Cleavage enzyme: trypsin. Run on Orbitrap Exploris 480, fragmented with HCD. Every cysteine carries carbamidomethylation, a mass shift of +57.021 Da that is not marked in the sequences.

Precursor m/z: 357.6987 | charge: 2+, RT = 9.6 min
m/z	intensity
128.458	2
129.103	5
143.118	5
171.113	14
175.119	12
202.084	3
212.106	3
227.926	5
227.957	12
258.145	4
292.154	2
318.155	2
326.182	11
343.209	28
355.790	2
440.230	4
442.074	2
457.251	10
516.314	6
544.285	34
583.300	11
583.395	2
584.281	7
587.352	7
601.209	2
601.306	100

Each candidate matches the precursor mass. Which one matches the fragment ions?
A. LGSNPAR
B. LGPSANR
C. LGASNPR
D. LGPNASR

Choice A (LGSNPAR).

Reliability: firm
Labelled peaks: 143.118 -> a2 | 171.113 -> b2 | 175.119 -> y1 | 202.084 -> internal SN | 258.145 -> b3 | 292.154 -> y6-18(2+) | 326.182 -> y3-17 | 343.209 -> y3 | 440.230 -> y4-17 | 457.251 -> y4 | 544.285 -> y5 | 583.300 -> y6-18 | 584.281 -> y6-17 | 601.306 -> y6